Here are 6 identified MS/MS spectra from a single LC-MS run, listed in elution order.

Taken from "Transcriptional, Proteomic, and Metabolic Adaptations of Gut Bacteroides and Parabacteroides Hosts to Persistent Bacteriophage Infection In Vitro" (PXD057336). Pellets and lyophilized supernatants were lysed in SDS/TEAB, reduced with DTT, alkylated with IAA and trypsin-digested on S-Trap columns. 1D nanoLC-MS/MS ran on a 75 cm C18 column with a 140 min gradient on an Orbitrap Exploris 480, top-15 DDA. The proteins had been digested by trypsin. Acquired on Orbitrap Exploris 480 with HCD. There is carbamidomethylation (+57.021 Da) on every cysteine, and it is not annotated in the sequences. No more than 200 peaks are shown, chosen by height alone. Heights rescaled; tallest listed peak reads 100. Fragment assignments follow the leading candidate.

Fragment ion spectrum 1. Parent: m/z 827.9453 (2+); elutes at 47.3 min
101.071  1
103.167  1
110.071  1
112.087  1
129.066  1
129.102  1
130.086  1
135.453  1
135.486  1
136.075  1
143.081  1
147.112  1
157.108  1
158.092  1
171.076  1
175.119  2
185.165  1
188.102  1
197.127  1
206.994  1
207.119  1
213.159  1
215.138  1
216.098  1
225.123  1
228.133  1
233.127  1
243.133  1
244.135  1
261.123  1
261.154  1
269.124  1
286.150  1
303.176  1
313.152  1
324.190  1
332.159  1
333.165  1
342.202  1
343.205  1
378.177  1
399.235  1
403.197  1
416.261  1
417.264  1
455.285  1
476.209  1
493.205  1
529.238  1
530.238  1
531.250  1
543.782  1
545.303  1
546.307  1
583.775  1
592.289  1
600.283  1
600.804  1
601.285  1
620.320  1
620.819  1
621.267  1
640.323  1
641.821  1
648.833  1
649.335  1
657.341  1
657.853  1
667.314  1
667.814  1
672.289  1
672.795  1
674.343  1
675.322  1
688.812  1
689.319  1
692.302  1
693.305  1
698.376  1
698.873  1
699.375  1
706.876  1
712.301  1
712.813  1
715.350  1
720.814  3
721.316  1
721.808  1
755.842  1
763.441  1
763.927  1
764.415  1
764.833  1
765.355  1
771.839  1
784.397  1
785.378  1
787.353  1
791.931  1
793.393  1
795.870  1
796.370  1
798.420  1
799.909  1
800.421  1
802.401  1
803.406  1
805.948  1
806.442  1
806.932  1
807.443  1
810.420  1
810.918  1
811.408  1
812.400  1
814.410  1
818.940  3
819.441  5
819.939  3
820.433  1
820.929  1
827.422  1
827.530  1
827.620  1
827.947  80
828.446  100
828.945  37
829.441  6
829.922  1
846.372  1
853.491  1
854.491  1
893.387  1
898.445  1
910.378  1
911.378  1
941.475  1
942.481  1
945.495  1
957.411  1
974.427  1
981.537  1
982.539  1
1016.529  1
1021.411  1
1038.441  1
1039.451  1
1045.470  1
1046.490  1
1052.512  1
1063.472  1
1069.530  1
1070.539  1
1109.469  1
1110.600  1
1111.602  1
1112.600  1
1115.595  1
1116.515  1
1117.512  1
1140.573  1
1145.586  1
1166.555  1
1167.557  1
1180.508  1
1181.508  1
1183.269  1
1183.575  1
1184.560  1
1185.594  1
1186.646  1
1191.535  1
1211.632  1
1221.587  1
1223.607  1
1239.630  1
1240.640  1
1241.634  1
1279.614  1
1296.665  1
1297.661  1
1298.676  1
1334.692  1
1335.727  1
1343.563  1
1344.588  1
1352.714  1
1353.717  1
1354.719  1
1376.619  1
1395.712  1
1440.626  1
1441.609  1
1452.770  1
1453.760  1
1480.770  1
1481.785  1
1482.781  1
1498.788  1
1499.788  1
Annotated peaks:
y1 +R: 175.119
y2 +Q: 303.176
y3 +I: 416.261
y4 +E: 545.303
y5 +E: 674.343
y6 +Q: 802.401
y8^2 +QR: 543.782
y9^2 +N: 600.804
y10^2 +L: 657.341
y11^2 +V: 706.876
b2 +EL: 243.133
b3 +V: 342.202
b4 +L: 455.285
b7 +NQR: 853.491
b8 +Q: 981.537
b9 +E: 1110.600
b10 +E: 1239.630
b10^2: 620.320
b11 +I: 1352.714
b12 +Q: 1480.770
y1-H2O: 157.108
y1-NH3: 158.092
y2-NH3: 286.150
y3-NH3: 399.235
y6-H2O: 784.397
y6-NH3: 785.378
y7-NH3: 941.475
y8-NH3: 1069.530
y9-NH3: 1183.575
y9-NH3^2: 592.289
y10-NH3: 1296.665
y10-NH3^2: 648.833
y11-NH3: 1395.712
y11-NH3^2: 698.376
b2-H2O: 225.123
b3-H2O: 324.190
b11-H2O: 1334.692
a2: 215.138
a10: 1211.632
a12: 1452.770
parent-H2O^2: 818.940
parent-NH3^2: 819.441
parent^2: 827.947
int(LV-CO): 185.165
int(LV): 213.159
int(LN): 228.133
Q immonium: 101.071
R-NH3 immonium: 112.087
b2 M+1: 244.135
b3 M+1: 343.205
y3 M+1: 417.264
y4 M+1: 546.307
b10^2 M+1: 620.819
y10-NH3^2 M+1: 649.335
y11-NH3^2 M+1: 698.873
y11-NH3^2 M+2: 699.375
y6 M+1: 803.406
parent-NH3^2 M+1: 819.939
parent-NH3^2 M+2: 820.433
parent-NH3^2 M+3: 820.929
parent^2 M+1: 828.446
parent^2 M+2: 828.945
parent^2 M+3: 829.441
b7 M+1: 854.491
y7-NH3 M+1: 942.481
b8 M+1: 982.539
y8-NH3 M+1: 1070.539
b9 M+1: 1111.602
b9 M+2: 1112.600
b10 M+1: 1240.640
b10 M+2: 1241.634
y10-NH3 M+1: 1297.661
b11 M+1: 1353.717
b11 M+2: 1354.719
b12 M+1: 1481.785
b12 M+2: 1482.781
Ranked matches:
1. ELVLNQRQEEIQR | 0.99
Mods: none
Calculated monoisotopic mass: 1653.8798 Da
Mass error: -2.3 ppm
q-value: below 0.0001
Residues the ladder does not order: E1-L2, Q6-R7
Likely interfering peptide: NTPYAAQM[+15.9949]AAQDCAK/2 at m/z 828.36, with y1 147.112, b2 216.098, b3 313.152, y3 378.177, b4 476.209, y4 493.205, y5 621.267, y6 692.302, y8 910.378, y10 1109.469, y11 1180.508, y12 1343.563, y13 1440.626

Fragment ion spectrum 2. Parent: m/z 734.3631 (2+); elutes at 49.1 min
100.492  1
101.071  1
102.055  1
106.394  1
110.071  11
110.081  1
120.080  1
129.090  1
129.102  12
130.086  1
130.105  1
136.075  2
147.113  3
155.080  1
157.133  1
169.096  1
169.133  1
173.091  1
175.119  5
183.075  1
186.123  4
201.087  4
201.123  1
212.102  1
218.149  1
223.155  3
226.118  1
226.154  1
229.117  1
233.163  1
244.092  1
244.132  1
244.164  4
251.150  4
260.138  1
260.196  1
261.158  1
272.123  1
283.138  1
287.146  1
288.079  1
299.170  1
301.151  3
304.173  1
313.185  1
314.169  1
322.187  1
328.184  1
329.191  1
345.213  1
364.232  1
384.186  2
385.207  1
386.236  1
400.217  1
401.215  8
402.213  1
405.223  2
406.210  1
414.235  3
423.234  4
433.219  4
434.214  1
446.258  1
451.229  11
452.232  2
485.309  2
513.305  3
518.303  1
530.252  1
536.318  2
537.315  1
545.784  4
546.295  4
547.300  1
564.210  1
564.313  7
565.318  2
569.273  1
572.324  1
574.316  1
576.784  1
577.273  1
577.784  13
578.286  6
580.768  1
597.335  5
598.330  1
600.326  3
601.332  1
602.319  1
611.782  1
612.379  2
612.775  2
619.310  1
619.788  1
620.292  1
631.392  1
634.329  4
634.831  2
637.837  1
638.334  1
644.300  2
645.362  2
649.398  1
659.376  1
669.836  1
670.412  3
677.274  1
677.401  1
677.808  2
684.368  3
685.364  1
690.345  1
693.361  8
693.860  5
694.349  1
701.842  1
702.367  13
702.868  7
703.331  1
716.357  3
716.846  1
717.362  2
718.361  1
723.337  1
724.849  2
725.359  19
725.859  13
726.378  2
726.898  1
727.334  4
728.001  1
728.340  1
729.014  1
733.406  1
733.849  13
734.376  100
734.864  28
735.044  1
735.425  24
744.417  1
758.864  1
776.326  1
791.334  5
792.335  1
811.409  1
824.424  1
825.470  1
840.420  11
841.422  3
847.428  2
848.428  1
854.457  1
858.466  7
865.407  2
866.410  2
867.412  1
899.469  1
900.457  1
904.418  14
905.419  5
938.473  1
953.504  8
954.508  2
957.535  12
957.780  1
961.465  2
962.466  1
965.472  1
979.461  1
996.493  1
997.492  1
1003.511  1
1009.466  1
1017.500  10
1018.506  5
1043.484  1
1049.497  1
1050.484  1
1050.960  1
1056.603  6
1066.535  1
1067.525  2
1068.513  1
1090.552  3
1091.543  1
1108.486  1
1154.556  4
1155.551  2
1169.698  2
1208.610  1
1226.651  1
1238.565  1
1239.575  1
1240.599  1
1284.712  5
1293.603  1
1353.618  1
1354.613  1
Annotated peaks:
y1 +R: 175.119
y3 +PE: 401.215
y4 +E: 530.252
y5 +N: 644.300
y6 +M[+15.9949]: 791.334
y7 +I: 904.418
y8 +I: 1017.500
y9 +H: 1154.556
y9^2: 577.784
y10^2 +L: 634.329
b2 +EA: 201.087
b3 +L: 314.169
b4 +H: 451.229
b5 +I: 564.313
b6 +I: 677.401
b7 +M[+15.9949]: 824.424
b8 +N: 938.473
b9 +E: 1067.525
b11 +PE: 1293.603
y3-NH3: 384.186
y6-CH4SO: 727.334
y7-CH4SO: 840.420
y8-CH4SO: 953.504
y9-CH4SO^2: 545.784
y9-NH3^2: 569.273
b2-H2O: 183.075
b4-H2O: 433.219
b9-H2O: 1049.497
b9-NH3: 1050.484
a1: 102.055
a2: 173.091
a4: 423.234
a5: 536.318
a6: 649.398
parent-CH4SO^2: 702.367
parent-H2O^2: 725.359
int(LH-CO): 223.155
int(NE): 244.092
int(LH): 251.150
int(ALH): 322.187
int(LHI): 364.232
H immonium: 110.071
b4 M+1: 452.232
b5 M+1: 565.318
y9^2 M+1: 578.286
y10^2 M+1: 634.831
parent-CH4SO^2 M+1: 702.868
parent-H2O^2 M+1: 725.859
y6-CH4SO M+1: 728.340
y6 M+1: 792.335
y7-CH4SO M+1: 841.422
y7 M+1: 905.419
y8-CH4SO M+1: 954.508
y8 M+1: 1018.506
y9 M+1: 1155.551
Ranked matches:
1. EALHIIM[+15.9949]NEPER | 0.99
Mods: oxidation on M7
Calculated monoisotopic mass: 1466.7188 Da
Mass error: -4.8 ppm
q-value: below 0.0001
Residues the ladder does not order: E1-A2, P10-E11

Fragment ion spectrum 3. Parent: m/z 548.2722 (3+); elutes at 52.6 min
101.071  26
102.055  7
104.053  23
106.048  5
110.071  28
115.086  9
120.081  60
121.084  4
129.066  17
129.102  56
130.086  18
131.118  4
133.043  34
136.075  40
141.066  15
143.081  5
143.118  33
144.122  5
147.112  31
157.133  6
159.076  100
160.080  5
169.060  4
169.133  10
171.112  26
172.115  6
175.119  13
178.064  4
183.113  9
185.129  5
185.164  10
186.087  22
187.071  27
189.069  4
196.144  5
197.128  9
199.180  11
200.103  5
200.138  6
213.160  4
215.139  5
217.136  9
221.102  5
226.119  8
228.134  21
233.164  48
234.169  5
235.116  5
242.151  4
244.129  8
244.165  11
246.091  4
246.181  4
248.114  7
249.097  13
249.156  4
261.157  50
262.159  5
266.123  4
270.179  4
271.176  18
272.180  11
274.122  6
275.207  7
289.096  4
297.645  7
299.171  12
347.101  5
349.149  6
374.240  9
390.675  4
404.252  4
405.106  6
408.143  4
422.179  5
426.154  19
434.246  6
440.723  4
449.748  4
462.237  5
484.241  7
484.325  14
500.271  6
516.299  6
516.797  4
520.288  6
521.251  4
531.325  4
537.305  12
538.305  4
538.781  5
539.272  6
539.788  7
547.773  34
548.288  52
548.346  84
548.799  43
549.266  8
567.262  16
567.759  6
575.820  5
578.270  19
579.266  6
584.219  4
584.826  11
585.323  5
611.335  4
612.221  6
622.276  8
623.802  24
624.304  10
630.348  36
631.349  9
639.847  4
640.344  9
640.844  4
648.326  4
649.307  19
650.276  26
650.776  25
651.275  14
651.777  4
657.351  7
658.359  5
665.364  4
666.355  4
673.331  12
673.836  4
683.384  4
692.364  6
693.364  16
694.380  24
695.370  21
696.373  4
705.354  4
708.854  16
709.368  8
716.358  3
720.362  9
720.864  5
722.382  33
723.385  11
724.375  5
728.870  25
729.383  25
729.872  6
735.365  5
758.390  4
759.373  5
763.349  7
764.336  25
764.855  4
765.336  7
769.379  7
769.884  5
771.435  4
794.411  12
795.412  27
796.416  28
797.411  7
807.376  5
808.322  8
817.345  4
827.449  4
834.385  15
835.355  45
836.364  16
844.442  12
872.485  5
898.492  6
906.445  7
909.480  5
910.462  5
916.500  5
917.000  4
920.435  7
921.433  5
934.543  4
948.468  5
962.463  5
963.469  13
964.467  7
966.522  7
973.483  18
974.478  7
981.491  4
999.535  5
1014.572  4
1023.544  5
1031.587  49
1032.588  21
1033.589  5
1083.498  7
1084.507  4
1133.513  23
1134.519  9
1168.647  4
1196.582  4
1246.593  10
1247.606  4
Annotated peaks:
y1 +K: 147.112
y2 +N: 261.157
y3 +I: 374.240
y4 +Y: 537.305
y5 +Q: 665.364
y6 +G: 722.382
y9 +PVI: 1031.587
y9^2: 516.299
y10 +H: 1168.647
y10^2: 584.826
y12^2 +CQ: 728.870
b2 +DA: 187.071
b3 +C: 347.101
b5 +QH: 612.221
y1-H2O: 129.102
y1-NH3: 130.086
y2-NH3: 244.129
y6-NH3: 705.354
y11-NH3^2: 640.344
y12-NH3^2: 720.362
b2-H2O: 169.060
a2: 159.076
a5: 584.219
int(VIG): 270.179
int(IGQ): 299.171
int(GQY): 349.149
int(CQH): 426.154
int(IGQY): 462.237
int(PVIGQY): 658.359
Q immonium: 101.071
H immonium: 110.071
C(cam) immonium: 133.043
Y immonium: 136.075
a2 M+1: 160.080
y2 M+1: 262.159
y9^2 M+1: 516.797
y4 M+1: 538.305
y10^2 M+1: 585.323
y11-NH3^2 M+1: 640.844
y12-NH3^2 M+1: 720.864
y6 M+1: 723.385
y9 M+1: 1032.588
y9 M+2: 1033.589
Ranked matches:
1. DACQHPVIGQYINK | 0.99
Mods: only the fixed ones
Calculated monoisotopic mass: 1641.7933 Da
Mass error: +0.9 ppm
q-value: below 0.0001
Residues the ladder does not order: D1-A2, P6-I8

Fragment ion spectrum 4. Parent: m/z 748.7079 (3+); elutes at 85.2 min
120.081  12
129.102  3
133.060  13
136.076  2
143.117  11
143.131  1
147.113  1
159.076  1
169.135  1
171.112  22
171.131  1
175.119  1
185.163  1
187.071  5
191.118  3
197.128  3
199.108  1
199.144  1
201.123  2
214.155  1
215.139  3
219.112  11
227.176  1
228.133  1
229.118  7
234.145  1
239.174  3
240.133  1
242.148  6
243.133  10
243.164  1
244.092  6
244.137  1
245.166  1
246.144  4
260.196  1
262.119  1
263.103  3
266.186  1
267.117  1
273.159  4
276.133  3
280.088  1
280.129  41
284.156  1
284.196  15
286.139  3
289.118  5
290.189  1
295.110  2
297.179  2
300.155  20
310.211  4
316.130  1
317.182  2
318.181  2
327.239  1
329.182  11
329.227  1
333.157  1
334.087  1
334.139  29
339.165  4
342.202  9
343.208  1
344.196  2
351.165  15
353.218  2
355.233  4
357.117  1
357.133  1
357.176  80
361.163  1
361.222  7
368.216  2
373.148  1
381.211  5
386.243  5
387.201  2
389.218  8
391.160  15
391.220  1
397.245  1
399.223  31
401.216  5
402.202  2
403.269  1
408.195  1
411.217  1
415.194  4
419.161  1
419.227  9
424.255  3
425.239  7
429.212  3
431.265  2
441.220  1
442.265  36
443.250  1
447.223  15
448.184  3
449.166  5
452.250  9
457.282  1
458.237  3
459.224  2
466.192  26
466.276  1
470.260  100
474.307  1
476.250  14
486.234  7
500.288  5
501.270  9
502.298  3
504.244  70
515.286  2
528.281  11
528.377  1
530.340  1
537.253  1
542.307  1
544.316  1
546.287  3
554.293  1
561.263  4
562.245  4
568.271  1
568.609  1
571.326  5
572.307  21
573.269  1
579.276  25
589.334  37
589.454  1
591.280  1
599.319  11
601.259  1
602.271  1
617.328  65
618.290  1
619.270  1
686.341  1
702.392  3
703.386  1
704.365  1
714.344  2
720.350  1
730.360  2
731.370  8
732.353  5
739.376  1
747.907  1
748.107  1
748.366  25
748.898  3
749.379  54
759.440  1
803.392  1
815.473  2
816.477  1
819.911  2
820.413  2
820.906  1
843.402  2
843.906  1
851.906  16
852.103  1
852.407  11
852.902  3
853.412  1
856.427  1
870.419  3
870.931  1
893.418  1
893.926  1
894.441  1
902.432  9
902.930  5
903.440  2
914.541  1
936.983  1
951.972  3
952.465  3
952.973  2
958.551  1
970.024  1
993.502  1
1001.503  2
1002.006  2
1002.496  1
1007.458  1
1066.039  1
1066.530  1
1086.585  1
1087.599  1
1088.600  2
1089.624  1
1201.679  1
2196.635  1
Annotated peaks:
y1 +R: 175.119
y4 +LNK: 530.340
y6 +GD: 702.392
y7 +I: 815.473
y8 +V: 914.541
y9^2 +D: 515.286
y10 +G: 1086.585
y11^2 +M[+15.9949]: 617.328
y14^2 +EEN: 803.392
y15^2 +P: 851.906
y16^2 +T: 902.432
y17^2 +V: 951.972
y18^2 +V: 1001.503
y19^2 +E: 1066.039
b2 +LE: 243.133
b3 +V: 342.202
y13-NH3^2: 730.360
y15-CH4SO^2: 819.911
y15-NH3^2: 843.402
y16-H2O^2: 893.418
b9-H2O: 993.502
a2: 215.139
b2 M+1: 244.137
b3 M+1: 343.208
y7 M+1: 816.477
y15-CH4SO^2 M+1: 820.413
y15-NH3^2 M+1: 843.906
y15^2 M+1: 852.407
y15^2 M+2: 852.902
y16-H2O^2 M+1: 893.926
y16^2 M+1: 902.930
y17^2 M+1: 952.465
y17^2 M+2: 952.973
y18^2 M+1: 1002.006
Ranked matches:
1. LEVVTPEENM[+15.9949]GDVIGDLNKR | 0.90
Mods: oxidation on M10
Calculated monoisotopic mass: 2243.1104 Da
Mass error: -3.8 ppm
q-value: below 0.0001
Residues the ladder does not order: E7-N9, G15-D16, L17-K19

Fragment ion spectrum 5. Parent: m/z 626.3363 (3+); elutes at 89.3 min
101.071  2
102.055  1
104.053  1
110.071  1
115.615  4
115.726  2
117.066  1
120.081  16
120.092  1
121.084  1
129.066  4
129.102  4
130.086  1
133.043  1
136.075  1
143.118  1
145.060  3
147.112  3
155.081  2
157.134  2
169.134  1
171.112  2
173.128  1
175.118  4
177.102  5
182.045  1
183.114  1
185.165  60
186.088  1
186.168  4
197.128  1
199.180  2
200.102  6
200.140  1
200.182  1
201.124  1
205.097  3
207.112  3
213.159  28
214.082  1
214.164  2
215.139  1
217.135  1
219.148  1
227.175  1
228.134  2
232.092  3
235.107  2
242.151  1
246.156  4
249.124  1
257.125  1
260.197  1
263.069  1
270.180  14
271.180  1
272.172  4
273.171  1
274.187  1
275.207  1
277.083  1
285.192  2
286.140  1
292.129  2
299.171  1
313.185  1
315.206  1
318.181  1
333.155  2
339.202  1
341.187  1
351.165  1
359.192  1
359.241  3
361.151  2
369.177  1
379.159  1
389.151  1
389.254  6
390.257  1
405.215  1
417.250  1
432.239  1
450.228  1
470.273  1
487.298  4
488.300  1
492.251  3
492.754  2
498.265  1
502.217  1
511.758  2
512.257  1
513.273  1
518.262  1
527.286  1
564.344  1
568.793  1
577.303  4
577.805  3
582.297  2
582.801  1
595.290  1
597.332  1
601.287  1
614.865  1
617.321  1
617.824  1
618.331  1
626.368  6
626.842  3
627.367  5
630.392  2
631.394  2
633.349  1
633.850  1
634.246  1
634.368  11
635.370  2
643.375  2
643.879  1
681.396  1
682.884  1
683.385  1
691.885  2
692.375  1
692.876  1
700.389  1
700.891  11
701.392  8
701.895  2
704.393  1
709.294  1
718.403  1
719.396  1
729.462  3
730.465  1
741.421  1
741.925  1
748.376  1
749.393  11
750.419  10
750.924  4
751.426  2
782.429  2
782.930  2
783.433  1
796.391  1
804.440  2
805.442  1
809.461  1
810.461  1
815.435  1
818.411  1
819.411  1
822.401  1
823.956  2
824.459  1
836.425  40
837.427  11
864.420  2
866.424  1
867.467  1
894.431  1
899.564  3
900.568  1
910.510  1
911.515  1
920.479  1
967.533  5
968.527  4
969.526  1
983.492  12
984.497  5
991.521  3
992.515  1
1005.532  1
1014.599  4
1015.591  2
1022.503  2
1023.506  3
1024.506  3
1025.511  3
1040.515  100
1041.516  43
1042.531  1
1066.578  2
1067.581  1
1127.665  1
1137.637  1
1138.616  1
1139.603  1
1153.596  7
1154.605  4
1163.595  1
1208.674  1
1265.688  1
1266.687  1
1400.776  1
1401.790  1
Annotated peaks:
y1 +K: 147.112
y2 +K: 275.207
y5 +NQL: 630.392
y6 +V: 729.462
y8 +GI: 899.564
y9 +D: 1014.599
y10^2 +L: 564.344
y11^2 +T: 614.865
y12^2 +G: 643.375
y17^3: 597.332
b2 +SG: 145.060
b3 +S: 232.092
b4 +F: 379.159
y1-H2O: 129.102
y1-NH3: 130.086
y12-H2O^2: 634.368
y13-NH3^2: 691.885
y14-NH3^2: 741.421
b3-H2O: 214.082
b4-H2O: 361.151
a2: 117.066
a4: 351.165
Q immonium: 101.071
F immonium: 120.081
F immonium M+1: 121.084
y12^2 M+1: 643.879
y6 M+1: 730.465
y14-NH3^2 M+1: 741.925
y8 M+1: 900.568
Ranked matches:
1. SGSFVNGTLDGIVNQLKK | 0.90
Mods: none
Calculated monoisotopic mass: 1876.0054 Da
Mass error: -9.8 ppm
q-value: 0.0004
Residues the ladder does not order: V5-N6, G11-I12, N14-L16
Likely interfering peptide: VLGFSDFQIAR/2 at m/z 626.84, with y1 175.118, b2 213.159, y2 246.156, b3 270.180, y3 359.241, b4 417.250, y4 487.298, y6 749.393, y7 836.425, b8 894.431, y8 983.492, y9 1040.515, y10 1153.596

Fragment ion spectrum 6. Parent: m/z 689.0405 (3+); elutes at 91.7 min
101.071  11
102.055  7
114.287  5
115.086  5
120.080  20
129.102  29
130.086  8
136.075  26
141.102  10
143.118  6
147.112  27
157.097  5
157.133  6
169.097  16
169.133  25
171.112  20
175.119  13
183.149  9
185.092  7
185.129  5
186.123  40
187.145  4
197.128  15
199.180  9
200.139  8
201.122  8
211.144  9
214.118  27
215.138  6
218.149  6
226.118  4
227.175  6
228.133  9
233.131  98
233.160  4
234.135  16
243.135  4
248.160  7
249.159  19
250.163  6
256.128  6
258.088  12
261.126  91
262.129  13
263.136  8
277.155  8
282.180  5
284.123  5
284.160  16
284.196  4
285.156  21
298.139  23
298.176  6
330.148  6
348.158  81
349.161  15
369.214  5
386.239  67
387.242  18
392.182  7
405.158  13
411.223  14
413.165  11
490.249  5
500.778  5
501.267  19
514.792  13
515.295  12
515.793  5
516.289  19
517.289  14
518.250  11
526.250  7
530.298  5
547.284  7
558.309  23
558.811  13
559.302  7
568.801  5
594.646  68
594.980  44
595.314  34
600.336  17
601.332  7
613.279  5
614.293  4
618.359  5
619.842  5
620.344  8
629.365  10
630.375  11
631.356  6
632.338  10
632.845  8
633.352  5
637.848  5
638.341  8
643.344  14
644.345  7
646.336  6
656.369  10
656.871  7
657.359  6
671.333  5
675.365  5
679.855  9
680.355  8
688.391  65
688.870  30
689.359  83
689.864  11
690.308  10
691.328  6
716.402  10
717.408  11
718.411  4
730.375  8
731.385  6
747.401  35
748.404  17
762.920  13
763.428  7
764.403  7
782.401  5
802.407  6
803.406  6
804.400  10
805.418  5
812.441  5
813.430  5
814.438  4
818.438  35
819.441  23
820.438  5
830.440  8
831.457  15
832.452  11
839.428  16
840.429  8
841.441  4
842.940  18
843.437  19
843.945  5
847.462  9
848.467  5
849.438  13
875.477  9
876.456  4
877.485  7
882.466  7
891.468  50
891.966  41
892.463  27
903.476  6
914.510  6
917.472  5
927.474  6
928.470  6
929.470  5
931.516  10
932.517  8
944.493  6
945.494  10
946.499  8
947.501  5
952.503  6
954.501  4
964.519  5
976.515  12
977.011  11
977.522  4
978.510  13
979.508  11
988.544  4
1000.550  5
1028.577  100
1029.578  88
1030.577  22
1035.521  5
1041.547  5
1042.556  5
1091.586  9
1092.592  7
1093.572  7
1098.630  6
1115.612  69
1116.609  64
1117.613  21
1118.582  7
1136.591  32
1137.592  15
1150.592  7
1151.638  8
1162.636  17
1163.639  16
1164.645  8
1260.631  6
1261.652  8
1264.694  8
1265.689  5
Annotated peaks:
y1 +K: 147.112
y2 +T: 248.160
y6: 638.341
y8 +GS: 782.401
y9 +G: 839.428
y10 +L: 952.503
y12 +PS: 1136.591
y12^2: 568.801
y13 +K: 1264.694
y15^2 +FI: 762.920
y16^2 +C: 842.940
y17^2 +P: 891.468
y17^3: 594.646
y18^3 +L: 632.338
y19^2 +G: 976.515
b2 +IG: 171.112
b3 +L: 284.196
y1-H2O: 129.102
y1-NH3: 130.086
y4-H2O: 386.239
y6-H2O: 620.344
y8-H2O: 764.403
y12-H2O: 1118.582
y17-H2O^2: 882.466
a2: 143.118
F immonium: 120.080
y4-H2O M+1: 387.242
y17^3 M+1: 594.980
y17^3 M+2: 595.314
y15^2 M+1: 763.428
y9 M+1: 840.429
y16^2 M+1: 843.437
y16^2 M+2: 843.945
y17^2 M+1: 891.966
y17^2 M+2: 892.463
y19^2 M+1: 977.011
y12 M+1: 1137.592
y13 M+1: 1265.689
Ranked matches:
1. IGLPCFIKPSLGGSSFGVTK | 0.99
Mods: only the fixed ones
Calculated monoisotopic mass: 2064.1078 Da
Mass error: -3.9 ppm
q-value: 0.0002
Residues the ladder does not order: F6-I7, P9-S10, G13-S14, S15-V18
Likely interfering peptide: M[+15.9949]ISPLAFVDPAAK/2 at m/z 688.37, with y2 218.149, b2 261.126, b3 348.158, y5 501.267, y6 600.336, y7 747.401, y8 818.438, y10 1028.577, y11 1115.612